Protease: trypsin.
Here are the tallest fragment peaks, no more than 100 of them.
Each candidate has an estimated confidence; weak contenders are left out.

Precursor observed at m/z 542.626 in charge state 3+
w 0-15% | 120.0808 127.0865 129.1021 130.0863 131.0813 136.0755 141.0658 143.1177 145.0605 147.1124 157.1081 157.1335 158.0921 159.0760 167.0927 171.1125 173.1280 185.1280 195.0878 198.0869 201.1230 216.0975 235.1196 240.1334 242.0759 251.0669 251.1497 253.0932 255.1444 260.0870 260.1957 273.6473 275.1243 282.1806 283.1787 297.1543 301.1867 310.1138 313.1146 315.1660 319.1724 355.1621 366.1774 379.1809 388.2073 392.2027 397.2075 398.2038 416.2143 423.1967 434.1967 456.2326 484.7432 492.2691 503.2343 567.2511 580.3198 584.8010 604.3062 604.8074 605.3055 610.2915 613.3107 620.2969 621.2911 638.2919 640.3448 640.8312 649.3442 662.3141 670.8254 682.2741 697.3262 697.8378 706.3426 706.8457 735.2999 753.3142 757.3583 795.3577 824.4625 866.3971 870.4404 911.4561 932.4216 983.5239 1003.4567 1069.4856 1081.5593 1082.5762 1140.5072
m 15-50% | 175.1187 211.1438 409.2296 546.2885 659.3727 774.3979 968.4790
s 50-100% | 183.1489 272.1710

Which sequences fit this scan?
ASGINTVLLHSVDSGR
Assignment confidence: 0.99

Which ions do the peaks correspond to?
mz,ion
175.1187,y1
757.3583,y7
620.2969,y6
319.1724,y3
983.5239,y9
198.0869,b3-H2O
870.4404,y8
216.0975,b3
131.0813,a2
379.1809,y7^2
159.0760,b2
158.0921,y1-NH3
141.0658,b2-H2O
649.3442,y12^2
640.3448,y12-H2O^2
492.2691,y9^2
157.1081,y1-H2O
640.8312,y12-NH3^2
434.1967,y4